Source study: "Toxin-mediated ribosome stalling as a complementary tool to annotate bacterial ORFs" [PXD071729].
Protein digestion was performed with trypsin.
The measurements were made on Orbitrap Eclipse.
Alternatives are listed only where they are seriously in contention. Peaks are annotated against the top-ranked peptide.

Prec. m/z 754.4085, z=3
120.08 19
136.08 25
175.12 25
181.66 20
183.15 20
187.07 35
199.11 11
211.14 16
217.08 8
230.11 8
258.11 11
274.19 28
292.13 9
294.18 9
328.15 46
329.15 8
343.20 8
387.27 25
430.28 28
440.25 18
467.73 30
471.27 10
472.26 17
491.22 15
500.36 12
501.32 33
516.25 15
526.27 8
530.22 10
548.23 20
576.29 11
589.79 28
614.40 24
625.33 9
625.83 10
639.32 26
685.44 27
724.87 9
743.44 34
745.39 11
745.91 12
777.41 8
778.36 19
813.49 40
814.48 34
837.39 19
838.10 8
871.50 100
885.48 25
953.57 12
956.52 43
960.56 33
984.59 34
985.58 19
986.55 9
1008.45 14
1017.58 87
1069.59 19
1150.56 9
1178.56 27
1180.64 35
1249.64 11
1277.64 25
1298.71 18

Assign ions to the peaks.
175.12 = y1, 274.19 = y2, 430.28 = y4, 501.32 = y5, 614.40 = y6, 743.44 = y7, 814.48 = y8, 871.50 = y9, 984.59 = y10, 292.13 = b2, 837.39 = b6, 467.73 = b7++, 516.25 = b8++, 1178.56 = b9, 589.79 = b9++, 1277.64 = b10, 639.32 = b10++, 1249.64 = a10, 258.11 = internal-GAE, 120.08 = immonium F, 136.08 = immonium Y

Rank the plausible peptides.
YQYRPEPPFVLGAEIAGVVR (99%)